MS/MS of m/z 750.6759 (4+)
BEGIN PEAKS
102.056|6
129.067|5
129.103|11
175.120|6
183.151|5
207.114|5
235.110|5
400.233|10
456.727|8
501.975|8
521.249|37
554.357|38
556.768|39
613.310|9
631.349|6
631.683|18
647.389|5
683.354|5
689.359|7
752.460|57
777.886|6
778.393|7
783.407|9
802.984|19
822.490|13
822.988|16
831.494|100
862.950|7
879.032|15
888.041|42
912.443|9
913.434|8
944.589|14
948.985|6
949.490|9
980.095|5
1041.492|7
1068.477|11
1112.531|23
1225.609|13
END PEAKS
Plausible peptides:
* GAAGDKSPVEEALIGTPIADPKRPVEILR: 0.90
PTMs: none; Monoisotopic mass: 2998.6451 Da; Precursor error: +9.8 ppm; Bond coverage: 12 of 28; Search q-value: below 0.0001; From protein: Periplasmic [NiFe] hydrogenase large subunit (C3Y92_13770, A0A4V0YR16); Measured neutral mass: 2998.674 Da; Order not fixed by the main ion series: G1-A2, A3-V9, P17-I18, A19-D20, P21-L28
Matched peaks: immonium E 102.056, b2 129.067, y1 175.120, b10^2 456.727, y13^3 501.975, b11^2 521.249, y9^2 554.357, b12^2 556.768, b13^2 613.310, y11^2 647.389, b15-H2O^2 689.359, y13^2 752.460, b9 783.407, y14^2 802.984, y15-H2O^2 822.490, y15-NH3^2 822.988, y15^2 831.494, y16-H2O^2 879.032, y16^2 888.041, b10 912.443, y18^2 980.095, b11 1041.492, b12 1112.531, b13 1225.609

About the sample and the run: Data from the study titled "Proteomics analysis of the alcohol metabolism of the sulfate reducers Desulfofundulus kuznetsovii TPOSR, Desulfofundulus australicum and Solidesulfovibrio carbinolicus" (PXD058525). Conditions of this sample: material: cells; genotype: wild type; treatment: electron donor: methanol; dose: 20 mM; medium: sulfate basal medium with cobalt and vitamin B12; time: mid-exponential phase. The sample was digested using trypsin. These are HCD spectra acquired on Orbitrap Exploris 480.